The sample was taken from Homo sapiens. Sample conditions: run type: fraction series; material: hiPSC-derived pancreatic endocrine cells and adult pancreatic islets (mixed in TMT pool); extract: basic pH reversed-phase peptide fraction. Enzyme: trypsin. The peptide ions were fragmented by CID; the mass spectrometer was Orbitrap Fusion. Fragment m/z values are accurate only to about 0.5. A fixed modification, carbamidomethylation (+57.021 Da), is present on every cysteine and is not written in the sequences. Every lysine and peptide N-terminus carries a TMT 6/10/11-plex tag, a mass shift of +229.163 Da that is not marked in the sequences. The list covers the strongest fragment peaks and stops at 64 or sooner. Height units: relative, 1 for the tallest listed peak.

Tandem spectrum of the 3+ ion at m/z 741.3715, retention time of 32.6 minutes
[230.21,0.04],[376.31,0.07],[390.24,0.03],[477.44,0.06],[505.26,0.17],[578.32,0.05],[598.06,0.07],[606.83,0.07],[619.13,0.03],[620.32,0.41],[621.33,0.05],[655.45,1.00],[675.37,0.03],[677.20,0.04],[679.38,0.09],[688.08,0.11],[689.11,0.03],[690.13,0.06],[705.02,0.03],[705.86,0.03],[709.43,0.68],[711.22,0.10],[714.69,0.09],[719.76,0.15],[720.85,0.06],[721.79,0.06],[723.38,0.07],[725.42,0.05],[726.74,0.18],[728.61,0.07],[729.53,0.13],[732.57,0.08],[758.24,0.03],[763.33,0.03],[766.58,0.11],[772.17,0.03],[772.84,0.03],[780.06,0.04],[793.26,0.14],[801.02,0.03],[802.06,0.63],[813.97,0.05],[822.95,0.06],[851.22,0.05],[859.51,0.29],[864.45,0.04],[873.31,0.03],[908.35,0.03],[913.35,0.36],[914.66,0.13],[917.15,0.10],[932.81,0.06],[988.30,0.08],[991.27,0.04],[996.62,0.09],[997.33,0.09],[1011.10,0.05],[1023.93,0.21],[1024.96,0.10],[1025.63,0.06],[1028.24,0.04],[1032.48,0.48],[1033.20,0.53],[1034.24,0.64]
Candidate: CDDCGKDFSTTTK, near certain
Modified residues: only the fixed ones; Error: -1.7 ppm; Explained intensity: 42%; Bonds covered: 10 of 12; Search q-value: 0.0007; Protein: Zinc finger protein 664 (ZNF664, Q8N3J9); Residues: 61-73; Organism: Homo sapiens; Precursor neutral mass: 2221.093 Da; Stretches of unproven order: C4-K6
Annotated peaks:
| m/z | ion |
|---|---|
| 376.31 | y1 |
| 477.44 | y2 |
| 578.32 | y3 |
| 679.38 | y4 |
| 766.58 | y5 |
| 913.35 | y6 |
| 802.06 | y10^2 |
| 859.51 | y11^2 |
| 917.15 | y12^2 |
| 390.24 | b1 |
| 505.26 | b2 |
| 620.32 | b3 |
| 598.06 | b6^2 |
| 655.45 | b7^2 |
| 822.95 | b10^2 |
| 719.76 | b8-H2O^2 |
| 621.33 | b3 M+1 |